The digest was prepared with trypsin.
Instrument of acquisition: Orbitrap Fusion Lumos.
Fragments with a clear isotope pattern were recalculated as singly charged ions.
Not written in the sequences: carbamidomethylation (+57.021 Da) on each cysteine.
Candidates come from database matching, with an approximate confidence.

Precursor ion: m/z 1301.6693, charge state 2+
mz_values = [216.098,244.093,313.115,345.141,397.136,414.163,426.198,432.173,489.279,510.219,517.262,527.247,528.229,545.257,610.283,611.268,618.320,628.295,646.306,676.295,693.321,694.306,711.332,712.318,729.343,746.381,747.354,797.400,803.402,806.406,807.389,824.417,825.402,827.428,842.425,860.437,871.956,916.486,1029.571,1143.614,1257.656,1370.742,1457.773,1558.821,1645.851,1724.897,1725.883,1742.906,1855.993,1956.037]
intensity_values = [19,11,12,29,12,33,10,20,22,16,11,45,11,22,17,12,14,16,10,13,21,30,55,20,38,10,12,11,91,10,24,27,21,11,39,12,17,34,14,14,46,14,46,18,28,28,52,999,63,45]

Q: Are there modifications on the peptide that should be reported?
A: No reportable modification.

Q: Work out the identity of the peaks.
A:
ion	m/z
b2	216.098
internal NE	244.093
b3	345.141
b4-H2O	414.163
b4	432.173
y4	489.279
a5	517.262
b5-H2O	527.247
b5-NH3	528.229
b5	545.257
y5	618.320
b6-H2O	628.295
b6	646.306
b7-H2O	729.343
y6	746.381
b7	747.354
y7	803.402
b8-H2O	842.425
b8	860.437
y16 2+	871.956
y8	916.486
y9	1029.571
y10	1143.614
y11	1257.656
y12	1370.742
y13	1457.773
y14	1558.821
y15	1645.851
y16-H2O	1724.897
y16-NH3	1725.883
y16	1742.906
y17	1855.993

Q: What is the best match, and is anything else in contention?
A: {"TNESITTIPSTSINNLIGQESNLR": "secure"}

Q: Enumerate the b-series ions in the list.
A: b2, b3, b4, b5, b6, b7 and b8.

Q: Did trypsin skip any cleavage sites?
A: No missed sites.

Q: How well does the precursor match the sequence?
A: The m/z calculates to 1301.6696, so the error is -0.2 ppm.